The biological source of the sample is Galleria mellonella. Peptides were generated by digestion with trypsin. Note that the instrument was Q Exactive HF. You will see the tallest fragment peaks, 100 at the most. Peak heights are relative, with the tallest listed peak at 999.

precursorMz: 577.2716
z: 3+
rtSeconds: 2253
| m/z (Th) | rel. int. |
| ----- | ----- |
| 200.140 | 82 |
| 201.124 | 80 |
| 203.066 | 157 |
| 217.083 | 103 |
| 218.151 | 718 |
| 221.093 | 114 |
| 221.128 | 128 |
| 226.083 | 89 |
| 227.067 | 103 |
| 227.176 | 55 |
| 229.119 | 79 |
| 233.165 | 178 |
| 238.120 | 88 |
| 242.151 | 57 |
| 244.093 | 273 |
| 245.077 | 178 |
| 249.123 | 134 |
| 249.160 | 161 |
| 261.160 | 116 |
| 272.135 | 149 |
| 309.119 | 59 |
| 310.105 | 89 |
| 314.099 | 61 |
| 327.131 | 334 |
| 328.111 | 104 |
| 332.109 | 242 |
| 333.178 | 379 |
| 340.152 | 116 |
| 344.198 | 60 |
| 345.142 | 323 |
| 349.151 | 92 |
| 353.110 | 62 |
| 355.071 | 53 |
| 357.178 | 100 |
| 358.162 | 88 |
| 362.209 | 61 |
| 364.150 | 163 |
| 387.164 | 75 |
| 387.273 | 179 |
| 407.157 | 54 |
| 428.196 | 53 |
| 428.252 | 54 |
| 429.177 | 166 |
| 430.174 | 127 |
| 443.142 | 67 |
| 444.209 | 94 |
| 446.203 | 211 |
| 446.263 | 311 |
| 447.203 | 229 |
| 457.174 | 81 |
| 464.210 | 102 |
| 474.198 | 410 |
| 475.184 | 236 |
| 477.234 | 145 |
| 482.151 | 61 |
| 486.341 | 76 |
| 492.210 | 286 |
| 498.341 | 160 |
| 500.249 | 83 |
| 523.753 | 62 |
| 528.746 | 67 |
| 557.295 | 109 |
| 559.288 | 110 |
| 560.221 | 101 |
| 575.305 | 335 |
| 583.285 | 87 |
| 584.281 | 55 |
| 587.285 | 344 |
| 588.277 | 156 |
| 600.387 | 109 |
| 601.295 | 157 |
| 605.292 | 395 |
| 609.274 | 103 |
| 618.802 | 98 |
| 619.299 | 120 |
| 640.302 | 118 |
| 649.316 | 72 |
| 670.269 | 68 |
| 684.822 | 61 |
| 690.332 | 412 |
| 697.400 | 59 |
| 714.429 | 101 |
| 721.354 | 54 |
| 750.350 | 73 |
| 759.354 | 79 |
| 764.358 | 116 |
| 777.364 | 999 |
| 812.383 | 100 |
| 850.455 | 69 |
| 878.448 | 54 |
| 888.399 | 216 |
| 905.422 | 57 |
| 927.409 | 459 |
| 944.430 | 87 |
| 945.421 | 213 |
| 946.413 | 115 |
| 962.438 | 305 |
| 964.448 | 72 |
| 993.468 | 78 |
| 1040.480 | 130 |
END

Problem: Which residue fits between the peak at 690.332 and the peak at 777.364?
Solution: The gap equals 87.032 and corresponds to serine (S), which has a residue mass of 87.032.

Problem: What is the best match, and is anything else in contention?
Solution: QDTFLYGQSDELDAK
Reliability: confident
Other candidates: -

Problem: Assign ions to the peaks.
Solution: 218.151 -> y2 +AK | 333.178 -> y3 +D | 446.263 -> y4 +L | 575.305 -> y5 +E | 690.332 -> y6 +D | 777.364 -> y7 +S | 905.422 -> y8 +Q | 962.438 -> y9 +G | 244.093 -> b2 +QD | 345.142 -> b3 +T | 492.210 -> b4 +F | 605.292 -> b5 +L | 1040.480 -> b9 | 200.140 -> y2-H2O | 201.124 -> y2-NH3 | 428.252 -> y4-H2O | 557.295 -> y5-H2O | 759.354 -> y7-H2O | 888.399 -> y8-NH3 | 444.209 -> y8-H2O^2 | 944.430 -> y9-H2O | 945.421 -> y9-NH3 | 684.822 -> y12-NH3^2 | 226.083 -> b2-H2O | 227.067 -> b2-NH3 | 327.131 -> b3-H2O | 328.111 -> b3-NH3 | 474.198 -> b4-H2O | 475.184 -> b4-NH3 | 587.285 -> b5-H2O | 750.350 -> b6-H2O | 203.066 -> int. SD | 217.083 -> int. DT | 221.093 -> int. YG | 221.128 -> int. TF-CO | 229.119 -> int. LD | 233.165 -> int. FL-CO | 245.077 -> int. DE | 249.123 -> int. TF | 261.160 -> int. FL | 314.099 -> int. SDE-H2O | 332.109 -> int. SDE | 340.152 -> int. DEL-H2O | 344.198 -> int. TFL-H2O | 349.151 -> int. YGQ | 358.162 -> int. DEL | 362.209 -> int. TFL | 364.150 -> int. DTF | 477.234 -> int. DTFL